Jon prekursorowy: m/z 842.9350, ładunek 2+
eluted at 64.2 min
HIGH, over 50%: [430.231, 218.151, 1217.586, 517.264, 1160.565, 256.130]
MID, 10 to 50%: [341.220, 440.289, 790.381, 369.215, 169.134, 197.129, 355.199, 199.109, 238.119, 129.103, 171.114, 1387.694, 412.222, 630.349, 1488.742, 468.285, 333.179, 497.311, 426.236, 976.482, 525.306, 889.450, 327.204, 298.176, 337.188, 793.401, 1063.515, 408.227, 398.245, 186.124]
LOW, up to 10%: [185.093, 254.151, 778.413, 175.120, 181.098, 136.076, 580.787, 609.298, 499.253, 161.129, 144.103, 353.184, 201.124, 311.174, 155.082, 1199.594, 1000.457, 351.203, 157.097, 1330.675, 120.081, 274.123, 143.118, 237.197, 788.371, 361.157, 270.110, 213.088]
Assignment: no peptide assigned

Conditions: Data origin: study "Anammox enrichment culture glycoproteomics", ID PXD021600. The study's record names Candidatus Kuenenia stuttgartensis and Candidatus Brocadia sapporoensis. Conditions of this sample: material: enrichment culture biomass. Proteolytic enzyme: trypsin. Tandem mass spectra were obtained on Q Exactive by means of HCD fragmentation.